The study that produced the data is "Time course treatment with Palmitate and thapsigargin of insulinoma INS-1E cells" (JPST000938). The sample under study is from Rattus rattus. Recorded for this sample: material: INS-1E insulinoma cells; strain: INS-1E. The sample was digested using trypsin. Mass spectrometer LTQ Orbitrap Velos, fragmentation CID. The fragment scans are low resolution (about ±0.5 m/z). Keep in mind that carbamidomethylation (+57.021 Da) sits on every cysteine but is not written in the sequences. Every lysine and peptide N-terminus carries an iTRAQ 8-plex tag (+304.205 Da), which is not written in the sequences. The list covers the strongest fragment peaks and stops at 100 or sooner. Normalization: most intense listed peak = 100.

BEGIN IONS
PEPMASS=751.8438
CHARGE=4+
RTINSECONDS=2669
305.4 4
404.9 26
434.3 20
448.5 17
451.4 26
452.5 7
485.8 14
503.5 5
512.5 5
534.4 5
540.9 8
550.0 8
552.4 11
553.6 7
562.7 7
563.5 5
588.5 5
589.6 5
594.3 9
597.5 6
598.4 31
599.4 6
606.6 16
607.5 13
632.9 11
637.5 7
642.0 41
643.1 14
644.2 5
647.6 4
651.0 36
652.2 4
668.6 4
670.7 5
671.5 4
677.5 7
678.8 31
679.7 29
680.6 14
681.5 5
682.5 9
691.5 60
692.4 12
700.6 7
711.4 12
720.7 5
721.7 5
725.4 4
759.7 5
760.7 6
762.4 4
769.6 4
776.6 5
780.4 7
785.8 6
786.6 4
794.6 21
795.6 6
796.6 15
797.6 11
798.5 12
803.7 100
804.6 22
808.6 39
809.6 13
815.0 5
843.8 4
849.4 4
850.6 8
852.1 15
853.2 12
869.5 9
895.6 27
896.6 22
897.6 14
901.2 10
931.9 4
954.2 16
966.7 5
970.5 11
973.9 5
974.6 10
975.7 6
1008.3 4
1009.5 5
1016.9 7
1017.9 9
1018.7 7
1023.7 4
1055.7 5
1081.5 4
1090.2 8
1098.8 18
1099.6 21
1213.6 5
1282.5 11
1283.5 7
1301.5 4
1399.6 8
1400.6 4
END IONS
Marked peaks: 404.9: y4++, 434.3: b1, 448.5: y5++, 451.4: y1, 452.5: y1 isotope, 485.8: b5++, 594.3: b2, 598.4: y2, 599.4: y2 isotope, 606.6: y8++, 651.0: b8++, 711.4: y3, 794.6: y11-H2O++, 803.7: y11++, 808.6: y4, 809.6: y4 isotope, 869.5: b4, 895.6: y5, 954.2: y14++, 970.5: b5, 1017.9: y15++, 1023.7: y6, 1081.5: b6-NH3, 1090.2: b16-H2O++, 1213.6: b7, 1282.5: b8-H2O, 1399.6: b9, 1400.6: b9 isotope
Putative peptide: ECCDTQDSVSCFSTQSPLM(ox)K 99%
Explained intensity: 43%; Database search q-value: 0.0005; Source protein: Vitamin D-binding protein (Gc, P04276); Neutral mass: 3003.346 Da; Order not shown by the fragments: C3-D4, S10-F12, S13-T14